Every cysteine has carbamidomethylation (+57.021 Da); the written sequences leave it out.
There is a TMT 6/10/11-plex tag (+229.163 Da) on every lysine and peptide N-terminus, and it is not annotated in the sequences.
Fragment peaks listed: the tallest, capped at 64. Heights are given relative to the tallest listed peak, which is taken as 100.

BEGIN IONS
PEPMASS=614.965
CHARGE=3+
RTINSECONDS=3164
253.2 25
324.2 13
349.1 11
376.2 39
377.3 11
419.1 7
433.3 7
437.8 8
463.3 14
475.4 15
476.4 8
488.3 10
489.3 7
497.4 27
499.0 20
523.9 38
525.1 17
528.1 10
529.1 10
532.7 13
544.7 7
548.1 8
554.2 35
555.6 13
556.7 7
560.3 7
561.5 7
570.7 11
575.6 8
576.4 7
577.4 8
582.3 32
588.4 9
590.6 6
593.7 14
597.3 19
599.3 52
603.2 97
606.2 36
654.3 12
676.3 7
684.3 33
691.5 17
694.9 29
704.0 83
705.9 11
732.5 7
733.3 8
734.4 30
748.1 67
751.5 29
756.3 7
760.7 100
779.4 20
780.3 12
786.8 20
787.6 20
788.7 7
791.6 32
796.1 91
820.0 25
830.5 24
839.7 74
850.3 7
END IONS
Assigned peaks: 760.7 = b(12) 2+ | 796.1 = b(13) 2+ | 704.0 = b(11) 2+ | 839.7 = b(14) 2+ | 523.9 = b(8)-H2O 2+ | 751.5 = b(12)-H2O 2+ | 497.4 = b(7) 2+ | 253.2 = y(2) | 830.5 = b(14)-H2O 2+ | 779.4 = y(7) | 532.7 = b(8) 2+ | 324.2 = y(3) | 780.3 = y(7) isotope | 654.3 = b(10) 2+ | 676.3 = b(4) | 850.3 = y(8) | 419.1 = y(4)-H2O | 590.6 = b(9) 2+
Call: ETTDTDTADQVIASF
Certainty: 90%
Modifications: only the fixed ones | Elemental formula: C75[13C]4H124N17[15N]O32 | Bond coverage: 9 of 14 | From protein: Alpha-actinin-4 (ACTN4, O43707) | Residues: 838-852 | Protein's organism: Homo sapiens | Order not shown by the fragments: E1-D4, T5-T7

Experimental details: Source organism: Homo sapiens. Experimental condition: material: cells (streptavidin-enriched proximity-labeled proteins); genotype: doxycycline-inducible AT1R-APEX overexpression; extract: biotin-streptavidin enrichment; method: TMT multiplexed labeling, Orbitrap. The protein sample was treated with trypsin for digestion. Which fragmentation method? CID. Fragment m/z values are accurate only to about 0.5.